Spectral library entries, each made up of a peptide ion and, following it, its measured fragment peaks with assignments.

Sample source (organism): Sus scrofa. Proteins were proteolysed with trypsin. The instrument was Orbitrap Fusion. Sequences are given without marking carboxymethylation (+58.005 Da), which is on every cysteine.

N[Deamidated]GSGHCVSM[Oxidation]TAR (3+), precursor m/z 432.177
127.052;165
129.067;131
129.104;608
130.088;154
134.028;270
140.072;226
145.062;578 a2
147.114;244
158.094;218 y1-NH3
167.095;112
173.057;293 b2
175.121;991 y1
178.064;125
185.094;181
187.110;144
195.090;241
196.073;112
233.098;128
246.159;502 y2
264.112;117 int SGH-H2O
282.123;219 int SGH
299.086;151
301.102;286
303.181;137
311.150;119
322.192;239
325.626;128
334.631;211
339.143;129 int GSGH
347.209;683 y3
356.107;111 int GHC
373.211;131
374.220;138
380.702;186
385.262;112
408.165;153
430.247;409 y4-CH4SO
436.164;139 b5-H2O
443.142;127 int SGHC
448.172;140
454.176;202 b5
457.718;235
472.229;142
494.246;165 y4
499.270;238
500.157;117
517.280;922 y5-CH4SO
544.327;209
558.258;279 y11-CH4SO^2
581.279;369 y5
590.250;121 y11^2
591.318;297
597.180;192 b6-H2O
615.190;194 b6
615.365;274
616.352;441 y6-CH4SO
679.326;237
680.354;194 y6
759.376;161
765.280;128
777.369;999 y7-CH4SO
783.285;154 b8-H2O
809.444;134
841.364;302 y7
Probability: 99%

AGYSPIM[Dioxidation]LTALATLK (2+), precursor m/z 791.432
136.077;776 imm(Y)
147.114;147 y1
157.098;64 int SP-CO
173.475;153
175.121;73
183.151;274 int PI-CO
185.093;53 int SP
199.182;62
211.147;161 int PI
215.141;52 int LT
221.094;49 int GY
223.110;67 int YS-CO
227.178;56
242.152;53
251.106;166 int YS
260.200;125 y2
276.169;53
292.133;225 b3
308.128;82 int GYS
334.144;72
343.237;76 y3-H2O
351.170;51 a4
361.156;92 b4-H2O
361.249;149 y3
374.180;253 int PIM[Dioxidation]
379.167;160 b4
425.206;109
431.202;57
432.288;140 y4
443.219;77
459.270;57
461.208;58
476.217;52 b5
487.266;124 int PIM[Dioxidation]L
496.221;50
537.319;62
545.372;102 y5
602.364;641 y11^2
616.412;124 y6
636.872;90 y12-H2O^2
645.880;266 y12^2
659.355;125 int PIM[Dioxidation]LTA
708.435;58
717.460;301 y7
734.881;112
735.379;114
760.428;61
772.440;62
830.543;230 y8
843.472;59
926.513;74
952.473;61
953.481;97
993.579;799 y9
1024.505;70
1046.544;58
1070.531;109
1106.661;360 y10
1184.614;51
1203.717;999 y11
1270.643;122
1290.749;234 y12
1291.776;89
1371.694;88
Probability: 90%